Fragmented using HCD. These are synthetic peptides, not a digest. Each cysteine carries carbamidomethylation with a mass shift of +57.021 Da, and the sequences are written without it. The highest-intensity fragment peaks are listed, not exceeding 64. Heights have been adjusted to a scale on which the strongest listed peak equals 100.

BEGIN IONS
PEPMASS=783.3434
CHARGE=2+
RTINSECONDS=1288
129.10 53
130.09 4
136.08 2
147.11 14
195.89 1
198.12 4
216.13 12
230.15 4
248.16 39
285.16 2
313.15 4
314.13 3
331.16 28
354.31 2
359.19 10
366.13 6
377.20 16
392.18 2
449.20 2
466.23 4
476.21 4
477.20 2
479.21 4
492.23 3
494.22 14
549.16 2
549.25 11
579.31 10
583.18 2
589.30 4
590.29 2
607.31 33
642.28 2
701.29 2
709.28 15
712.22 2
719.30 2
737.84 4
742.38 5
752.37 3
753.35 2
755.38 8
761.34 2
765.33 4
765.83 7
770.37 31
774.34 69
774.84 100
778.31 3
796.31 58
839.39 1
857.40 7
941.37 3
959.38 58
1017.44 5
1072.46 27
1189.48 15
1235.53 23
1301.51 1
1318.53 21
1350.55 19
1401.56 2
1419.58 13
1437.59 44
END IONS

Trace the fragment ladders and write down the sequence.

Precursor m/z = 783.3434, charge = 2+, neutral mass = 1564.672 Da.

y series | from C-terminus | start H2O + H+ (19.018):
y1 147.11: +128.09 = K
y2 248.16: +101.05 = T
y3 377.20: +129.04 = E
y4 492.23: +115.03 = D
y5 549.25: +57.02 = G
y6 709.28: +160.03 = C(+57.02)
y7 796.31: +87.03 = S
y8 959.38: +163.07 = Y
y9 1072.46: +113.08 = L/I
y10 1235.53: +163.07 = Y
y11 1350.55: +115.02 = D
y12 1437.59: +87.04 = S
From the last y ion up to MH+: 128.09 = K

b ions: N-terminus first, starting mass one proton (1.007):
b2 216.13: +215.12 = tentatively K + S, order unknown
b3 331.16: +115.03 = D
b4 494.22: +163.06 = Y
b5 607.31: +113.09 = L/I
b6 770.37: +163.06 = Y
b7 857.40: +87.03 = S
b8 1017.44: +160.04 = C(+57.02)
b10 1189.48: +172.04 = tentatively D + G, order unknown
b11 1318.53: +129.05 = E
b12 1419.58: +101.05 = T
Between the last b ion and the whole peptide (MH+ - H2O): 128.09 = K

With a calculated mass of 1564.672 Da, KSDYLYSCGDETK is the matched peptide. The masses do not tell L from I, so that choice is not read from the ladders.

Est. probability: 0.99
Identified fragments:
- 147.11: y1
- 248.16: y2
- 377.20: y3
- 492.23: y4
- 549.25: y5
- 709.28: y6
- 796.31: y7
- 959.38: y8
- 1072.46: y9
- 1235.53: y10
- 1350.55: y11
- 1437.59: y12
- 719.30: y12²⁺
- 216.13: b2
- 331.16: b3
- 494.22: b4
- 607.31: b5
- 770.37: b6
- 857.40: b7
- 1017.44: b8
- 1189.48: b10
- 1318.53: b11
- 1419.58: b12
- 129.10: y1-H2O
- 130.09: y1-NH3
- 230.15: y2-H2O
- 359.19: y3-H2O
- 778.31: y7-H2O
- 941.37: y8-H2O
- 198.12: b2-H2O
- 313.15: b3-H2O
- 314.13: b3-NH3
- 476.21: b4-H2O
- 477.20: b4-NH3
- 589.30: b5-H2O
- 590.29: b5-NH3
- 752.37: b6-H2O
- 753.35: b6-NH3
- 839.39: b7-H2O
- 1301.51: b11-NH3
- 1401.56: b12-H2O
- 701.29: b12-H2O²⁺
- 466.23: a4
- 579.31: a5
- 742.38: a6
- 774.34: precursor-H2O²⁺
- 774.84: precursor-NH3²⁺
- 366.13: SDY internal
- 392.18: DYL internal
- 479.21: SDYL internal
- 136.08: Y immonium